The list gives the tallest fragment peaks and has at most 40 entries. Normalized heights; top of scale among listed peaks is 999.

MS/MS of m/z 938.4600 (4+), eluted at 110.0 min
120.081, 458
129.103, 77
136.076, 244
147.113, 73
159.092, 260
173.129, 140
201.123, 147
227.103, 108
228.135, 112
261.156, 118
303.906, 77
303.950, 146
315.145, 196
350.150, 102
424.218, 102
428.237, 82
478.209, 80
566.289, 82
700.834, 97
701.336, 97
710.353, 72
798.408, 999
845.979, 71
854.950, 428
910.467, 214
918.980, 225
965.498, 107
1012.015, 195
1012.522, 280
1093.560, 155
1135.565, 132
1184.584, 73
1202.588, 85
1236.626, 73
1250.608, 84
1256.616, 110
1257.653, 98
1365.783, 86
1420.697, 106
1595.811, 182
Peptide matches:
  LSFSNFAHLGQESFYWQLPEIYQGDKVAAYGGK: high
Chemical formula: C176H248N42O50
Calculated mass: 3749.8154 Da
Cleavages seen: 13 of 32
Source protein: Basement membrane-specific heparan sulfate proteoglycan core protein (Hspg2, Q05793)
Species: Mus musculus
Precursor neutral mass: 3749.811 Da
Residues the ladder does not order: L1-S2, F3-Q11, E12-Y15, P19-I21, G24-V27
Assignments:
120.081, 458 <imm F>
129.103, 77 <y1-18>
136.076, 244 <imm Y>
147.113, 73 <y1>
159.092, 260 <imm W>
173.129, 140 <a2>
201.123, 147 <b2>
227.103, 108 <int(PE)>
228.135, 112 <n/a>
261.156, 118 <y3>
303.906, 77 <n/a>
303.950, 146 <n/a>
315.145, 196 <int(WQ)>
350.150, 102 <int(YW)>
424.218, 102 <y4>
428.237, 82 <n/a>
478.209, 80 <int(YWQ)>
566.289, 82 <y6>
700.834, 97 <b13-18(2+)>
701.336, 97 <b13-17(2+)>
710.353, 72 <n/a>
798.408, 999 <y15(2+)>
845.979, 71 <n/a>
854.950, 428 <y16(2+)>
910.467, 214 <y17-17(2+)>
918.980, 225 <y17(2+)>
965.498, 107 <y10>
1012.015, 195 <y18(2+)>
1012.522, 280 <y18(2+) iso1>
1093.560, 155 <y11>
1135.565, 132 <n/a>
1184.584, 73 <b11-18>
1202.588, 85 <b11>
1236.626, 73 <n/a>
1250.608, 84 <n/a>
1256.616, 110 <y12>
1257.653, 98 <n/a>
1365.783, 86 <n/a>
1420.697, 106 <n/a>
1595.811, 182 <y15>

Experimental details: Biological source: Mus musculus. MTBE/MeOH/NH4Cl extraction; protein pellet lysed in urea, reduced, alkylated, trypsin digested, C18 desalted; nanoLC Q Exactive HF-X, DDA, positive mode. Sample details: genotype: wild type; health: healthy. The protease used was trypsin. Instrument: Q Exactive HF-X, HCD.